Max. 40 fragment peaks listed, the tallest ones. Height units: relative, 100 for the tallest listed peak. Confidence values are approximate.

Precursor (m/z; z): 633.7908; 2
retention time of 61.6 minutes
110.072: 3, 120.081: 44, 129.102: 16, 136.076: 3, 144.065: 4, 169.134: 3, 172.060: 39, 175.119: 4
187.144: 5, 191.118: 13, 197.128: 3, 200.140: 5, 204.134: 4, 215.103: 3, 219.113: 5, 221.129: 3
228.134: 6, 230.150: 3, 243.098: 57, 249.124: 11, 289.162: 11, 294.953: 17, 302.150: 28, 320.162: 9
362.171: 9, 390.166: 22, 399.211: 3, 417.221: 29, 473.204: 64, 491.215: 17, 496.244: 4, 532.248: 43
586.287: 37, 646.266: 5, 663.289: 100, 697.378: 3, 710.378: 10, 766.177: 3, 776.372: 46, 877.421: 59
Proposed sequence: (+42.01)-EAFTIMDQNR (0.50); (+42.01)-EAFTLMDQNR (0.50)
What each peak is, taking the likeliest candidate:
ion	m/z
y1	175.119
y2	289.162
y3	417.221
y4	532.248
y5	663.289
y6	776.372
y7	877.421
b1	172.060
b2	243.098
b3	390.166
b4	491.215
y3-18	399.211
y5-17	646.266
b4-18	473.204
b5-18	586.287
a1	144.065
a2	215.103
a3	362.171
internal AF-28	191.118
internal AF	219.113
internal FT-28	221.129
internal FT	249.124
internal AFT-18	302.150
internal AFT	320.162
Imm-F	120.081

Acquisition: Sample organism: Homo sapiens. The peptides come from proteins digested with trypsin. Precursors were fragmented using HCD.